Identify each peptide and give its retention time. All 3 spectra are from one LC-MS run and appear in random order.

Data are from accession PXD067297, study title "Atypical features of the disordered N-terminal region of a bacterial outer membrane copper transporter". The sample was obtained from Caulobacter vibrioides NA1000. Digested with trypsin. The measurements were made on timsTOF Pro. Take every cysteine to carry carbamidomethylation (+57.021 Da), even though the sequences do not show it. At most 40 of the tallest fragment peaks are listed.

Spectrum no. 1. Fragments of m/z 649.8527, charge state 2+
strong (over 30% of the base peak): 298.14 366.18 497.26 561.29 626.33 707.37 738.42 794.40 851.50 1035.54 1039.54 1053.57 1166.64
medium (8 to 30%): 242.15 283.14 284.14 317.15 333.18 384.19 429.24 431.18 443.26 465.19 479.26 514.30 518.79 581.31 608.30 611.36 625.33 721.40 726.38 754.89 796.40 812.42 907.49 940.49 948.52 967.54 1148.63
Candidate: QIPGQTILDSLN [near certain]
Peak annotations: y3 +SLN (333.18) | y5 +LD (561.29) | b2 +QI (242.15) | b6 (625.33) | b7 +I (738.42) | b8 +L (851.50) | b10 +DS (1053.57) | b11 +L (1166.64) | y4-NH3 (431.18) | y10-H2O (1039.54) | b6-NH3 (608.30) | b7-NH3 (721.40) | b9-H2O (948.52) | b10-H2O (1035.54) | b11-H2O (1148.63) | internal PGQ (283.14) | internal PGQT (384.19)
RT (min): 48.1

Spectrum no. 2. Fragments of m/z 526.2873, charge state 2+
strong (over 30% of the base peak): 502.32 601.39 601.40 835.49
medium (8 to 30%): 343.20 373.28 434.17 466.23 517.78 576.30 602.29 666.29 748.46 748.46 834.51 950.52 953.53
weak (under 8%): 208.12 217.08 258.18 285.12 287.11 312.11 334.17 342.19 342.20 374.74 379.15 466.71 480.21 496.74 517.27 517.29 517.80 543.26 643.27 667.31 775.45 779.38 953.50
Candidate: TDSFVQ[Deamidated]ILK [near certain]
Peak annotations: y3 +ILK (373.28) | y4 +Q[Deamidated] (502.32) | y5 +V (601.39) | y6 +F (748.46) | y6++ (374.74) | y7 +S (835.49) | y8 +D (950.52) | b2 +TD (217.08) | p-H2O++ (517.29) | p-NH3++ (517.78)
RT (min): 40.4

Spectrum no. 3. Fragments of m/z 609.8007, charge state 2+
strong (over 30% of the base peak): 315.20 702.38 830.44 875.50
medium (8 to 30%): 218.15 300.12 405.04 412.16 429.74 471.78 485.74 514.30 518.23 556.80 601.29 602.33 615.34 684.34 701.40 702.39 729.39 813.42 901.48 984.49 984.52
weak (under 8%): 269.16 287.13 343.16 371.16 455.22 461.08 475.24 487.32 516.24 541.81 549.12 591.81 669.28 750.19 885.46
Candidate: ESTAQSTAQPAK [near certain]
Peak annotations: y2 +AK (218.15) | y3 +P (315.20) | y5 +AQ (514.30) | y6 +T (615.34) | y7 +S (702.38) | y8 +Q (830.44) | y9 +A (901.48) | b3-H2O (300.12) | b4-H2O (371.16) | p-NH3++ (601.29) | internal AQS (287.13)
RT (min): 8.7